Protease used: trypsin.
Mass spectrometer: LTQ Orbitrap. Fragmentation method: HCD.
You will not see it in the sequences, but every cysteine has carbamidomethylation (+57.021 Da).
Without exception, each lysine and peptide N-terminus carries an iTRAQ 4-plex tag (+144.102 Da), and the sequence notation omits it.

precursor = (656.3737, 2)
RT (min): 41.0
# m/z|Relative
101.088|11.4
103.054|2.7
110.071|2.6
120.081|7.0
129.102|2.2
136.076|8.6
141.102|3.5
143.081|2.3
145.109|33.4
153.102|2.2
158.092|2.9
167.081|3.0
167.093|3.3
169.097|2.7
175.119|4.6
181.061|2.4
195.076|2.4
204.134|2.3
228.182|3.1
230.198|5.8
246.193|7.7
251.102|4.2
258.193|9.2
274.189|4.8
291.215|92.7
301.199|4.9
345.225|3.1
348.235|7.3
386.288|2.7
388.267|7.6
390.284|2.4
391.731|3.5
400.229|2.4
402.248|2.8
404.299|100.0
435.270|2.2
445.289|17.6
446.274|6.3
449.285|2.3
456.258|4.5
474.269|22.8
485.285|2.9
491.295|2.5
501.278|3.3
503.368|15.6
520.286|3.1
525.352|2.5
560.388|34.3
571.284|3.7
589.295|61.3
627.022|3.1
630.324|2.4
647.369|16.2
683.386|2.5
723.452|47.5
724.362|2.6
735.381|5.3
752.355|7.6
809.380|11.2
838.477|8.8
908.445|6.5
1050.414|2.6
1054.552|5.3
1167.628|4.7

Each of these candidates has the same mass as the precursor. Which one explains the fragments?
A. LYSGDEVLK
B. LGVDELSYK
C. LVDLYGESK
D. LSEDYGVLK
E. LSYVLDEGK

Answer: D (LSEDYGVLK). Looking at matched b and y ions, we get 7 for A, 3 for B, 3 for C, 14 for D and 5 for E.

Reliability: firm, 99%
What each peak is: immonium Y at 136.08 | intact tag at 145.11 | a1 at 230.20 | b1 at 258.19 | y1-17 at 274.19 | y1 at 291.22 | b2 at 345.23 | y2-18 at 386.29 | y2 at 404.30 | a3 at 446.27 | b3-18 at 456.26 | b3 at 474.27 | y3 at 503.37 | y4 at 560.39 | b4-18 at 571.28 | b4 at 589.30 | precursor-18^2 at 647.37 | y5 at 723.45 | a5 at 724.36 | b5 at 752.36 | b6 at 809.38 | y6 at 838.48 | b7 at 908.45 | y8 at 1054.55